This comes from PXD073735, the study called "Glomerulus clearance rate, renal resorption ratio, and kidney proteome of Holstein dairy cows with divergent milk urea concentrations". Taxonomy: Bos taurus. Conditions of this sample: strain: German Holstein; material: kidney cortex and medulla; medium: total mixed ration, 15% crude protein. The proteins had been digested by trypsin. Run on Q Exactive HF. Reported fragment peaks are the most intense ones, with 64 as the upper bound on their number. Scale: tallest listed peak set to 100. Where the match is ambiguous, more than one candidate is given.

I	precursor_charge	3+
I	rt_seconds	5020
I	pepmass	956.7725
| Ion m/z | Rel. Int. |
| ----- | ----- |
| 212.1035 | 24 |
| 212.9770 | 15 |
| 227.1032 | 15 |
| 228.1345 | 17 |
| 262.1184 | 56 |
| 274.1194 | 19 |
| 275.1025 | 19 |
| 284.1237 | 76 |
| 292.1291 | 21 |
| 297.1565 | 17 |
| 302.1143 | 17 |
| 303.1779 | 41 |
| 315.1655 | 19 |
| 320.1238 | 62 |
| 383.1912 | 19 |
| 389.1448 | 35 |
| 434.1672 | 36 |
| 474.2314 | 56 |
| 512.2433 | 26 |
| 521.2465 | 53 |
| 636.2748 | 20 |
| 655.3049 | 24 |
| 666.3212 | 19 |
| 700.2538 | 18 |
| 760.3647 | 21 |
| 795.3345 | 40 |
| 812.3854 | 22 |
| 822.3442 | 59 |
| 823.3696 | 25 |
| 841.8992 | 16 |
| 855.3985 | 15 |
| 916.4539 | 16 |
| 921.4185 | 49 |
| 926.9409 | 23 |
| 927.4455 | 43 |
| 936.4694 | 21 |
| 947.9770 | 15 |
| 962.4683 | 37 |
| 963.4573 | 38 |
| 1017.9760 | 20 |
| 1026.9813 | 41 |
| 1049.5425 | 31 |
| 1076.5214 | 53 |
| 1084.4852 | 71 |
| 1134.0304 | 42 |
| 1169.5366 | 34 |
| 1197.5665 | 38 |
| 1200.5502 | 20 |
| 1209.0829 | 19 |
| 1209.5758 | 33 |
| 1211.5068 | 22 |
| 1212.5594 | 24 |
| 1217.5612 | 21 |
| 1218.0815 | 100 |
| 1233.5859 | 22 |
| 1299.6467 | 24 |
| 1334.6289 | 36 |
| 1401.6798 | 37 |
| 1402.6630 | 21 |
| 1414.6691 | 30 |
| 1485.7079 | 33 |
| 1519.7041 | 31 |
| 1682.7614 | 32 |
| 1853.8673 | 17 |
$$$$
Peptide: DGFNPADVEAGLYGQHLYVWDW[Dioxidation]QR
Confidence: fairly high, 90%
Not ruled out: none
Modified residues: dioxidation on W22 | Elemental formula: C131H178N34O40 | Calculated mass: 2867.2940 Da | Precursor error: +0.6 ppm | Matched intensity: 62% | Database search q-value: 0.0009 | Protein's organism: Bos taurus | Measured neutral mass: 2867.296 Da | Order not fixed by the main ion series: D1-F3, G11-L12, G14-Q15, Q23-R24
Matched peaks: y20++ 1218.0815, int. PAD 284.1237, y7 1084.4852, b3 320.1238, y5 822.3442, int. FN 262.1184, y3 521.2465, y17++ 1076.5214, y6 921.4185, y14++ isotope 927.4455, y18++ 1134.0304, y2 303.1779, y16++ 1026.9813, y8 1197.5665, y15++ 962.4683, b4 434.1672, y9 1334.6289, y19++ 1169.5366, y20-NH3++ 1209.5758, y12 1682.7614, y11 1519.7041, int. NP 212.1035, y14++ 926.9409, a3 292.1291, y11++ 760.3647, y4 636.2748, y16-H2O++ 1017.9760, int. PADV 383.1912, y20-H2O++ 1209.0829, b7-NH3 700.2538, b3-H2O 302.1143, y12++ 841.8992